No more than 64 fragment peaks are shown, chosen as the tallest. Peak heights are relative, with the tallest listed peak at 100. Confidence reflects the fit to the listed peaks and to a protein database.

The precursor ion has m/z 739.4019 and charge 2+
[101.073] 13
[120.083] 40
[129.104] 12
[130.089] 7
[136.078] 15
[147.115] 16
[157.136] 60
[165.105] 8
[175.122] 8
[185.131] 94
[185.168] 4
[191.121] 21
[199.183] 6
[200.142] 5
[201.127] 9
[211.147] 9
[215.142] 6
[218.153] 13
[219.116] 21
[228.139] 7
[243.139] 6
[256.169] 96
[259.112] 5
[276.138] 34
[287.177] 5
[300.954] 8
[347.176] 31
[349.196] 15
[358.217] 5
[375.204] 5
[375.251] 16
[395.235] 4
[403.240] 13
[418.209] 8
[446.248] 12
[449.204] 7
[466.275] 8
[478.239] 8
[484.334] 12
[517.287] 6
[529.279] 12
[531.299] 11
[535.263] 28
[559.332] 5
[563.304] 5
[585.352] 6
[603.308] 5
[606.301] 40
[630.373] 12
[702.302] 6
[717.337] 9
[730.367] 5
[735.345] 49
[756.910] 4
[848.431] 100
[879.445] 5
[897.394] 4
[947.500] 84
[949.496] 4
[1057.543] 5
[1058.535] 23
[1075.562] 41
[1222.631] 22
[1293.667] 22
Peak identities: 147.115 -> y1 +K; 218.153 -> y2 +A; 349.196 -> y3 +M; 478.239 -> y4 +E; 535.263 -> y5 +G; 606.301 -> y6 +A; 735.345 -> y7 +E; 848.431 -> y8 +I; 947.500 -> y9 +V; 1075.562 -> y10 +Q; 1222.631 -> y11 +F; 1293.667 -> y12 +A; 185.131 -> b2 +AL; 256.169 -> b3 +A; 403.240 -> b4 +F; 531.299 -> b5 +Q; 630.373 -> b6 +V; 129.104 -> y1-18; 130.089 -> y1-17; 200.142 -> y2-18; 201.127 -> y2-17; 717.337 -> y7-18; 1057.543 -> y10-18; 1058.535 -> y10-17; 529.279 -> y10-18^2+; 603.308 -> y11-17^2+; 157.136 -> a2; 191.121 -> int(AF-28); 215.142 -> int(IE-28); 219.116 -> int(AF); 228.139 -> int(QV); 243.139 -> int(IE); 276.138 -> int(FQ); 347.176 -> int(AFQ); 446.248 -> int(AFQV); 101.073 -> Q immonium; 120.083 -> F immonium
Leading candidate: ALAFQVIEAGEMAK, probability 0.99
Modifications: none
Monoisotopic mass: 1476.7647 Da
Precursor mass error: +16.6 ppm
Share of listed intensity explained: 84%
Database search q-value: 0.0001

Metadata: Recorded for this sample: material: bacterial cells; medium: meat simulation medium; time: exponential growth phase. Protease for the digest: trypsin. Instrument used: Q Exactive HF-X. Fragmentation used: HCD.